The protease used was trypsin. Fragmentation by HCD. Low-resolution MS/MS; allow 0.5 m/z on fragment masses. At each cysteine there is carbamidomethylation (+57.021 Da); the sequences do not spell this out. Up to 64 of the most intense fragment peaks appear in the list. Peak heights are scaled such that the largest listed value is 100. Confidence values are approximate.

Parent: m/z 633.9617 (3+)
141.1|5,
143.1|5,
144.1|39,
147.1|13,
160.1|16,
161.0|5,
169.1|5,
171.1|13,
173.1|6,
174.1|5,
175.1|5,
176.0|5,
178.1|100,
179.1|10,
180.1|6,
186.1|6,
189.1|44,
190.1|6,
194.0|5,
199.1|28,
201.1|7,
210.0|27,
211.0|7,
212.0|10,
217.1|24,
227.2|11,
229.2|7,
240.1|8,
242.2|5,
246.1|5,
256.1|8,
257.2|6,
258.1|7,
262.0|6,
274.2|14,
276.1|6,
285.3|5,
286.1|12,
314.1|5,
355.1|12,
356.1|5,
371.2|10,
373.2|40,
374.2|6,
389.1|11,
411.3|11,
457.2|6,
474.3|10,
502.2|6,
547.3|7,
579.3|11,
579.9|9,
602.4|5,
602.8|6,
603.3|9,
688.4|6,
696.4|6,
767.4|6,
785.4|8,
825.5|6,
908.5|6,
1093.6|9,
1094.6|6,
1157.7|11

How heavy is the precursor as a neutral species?
Take the m/z, subtract 1.00728, multiply what remains by 3, and you get 1898.863 Da.

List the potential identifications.
DTGDLLQGQM[Oxidation]HDVTPEK (confidence 99%)

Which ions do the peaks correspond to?
189.1	a2
373.2	y3
199.1	b2-H2O
217.1	b2
274.2	b3
147.1	y1
389.1	b4
1157.7	y10
579.3	y10++
474.3	y4
371.2	b4-H2O
256.1	b3-H2O
258.1	y2-H2O
502.2	b5
374.2	y3 iso1
825.5	y7
688.4	y6
276.1	y2
246.1	a3

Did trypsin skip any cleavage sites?
None.

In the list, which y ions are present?
y1, y2, y3, y4, y6, y7 and y10.

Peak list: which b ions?
b2, b3, b4 and b5.

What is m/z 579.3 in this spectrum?
Assignment for m/z 579.3: y10++, i.e. the last 10 residues (GQMHDVTPEK), charge 2+.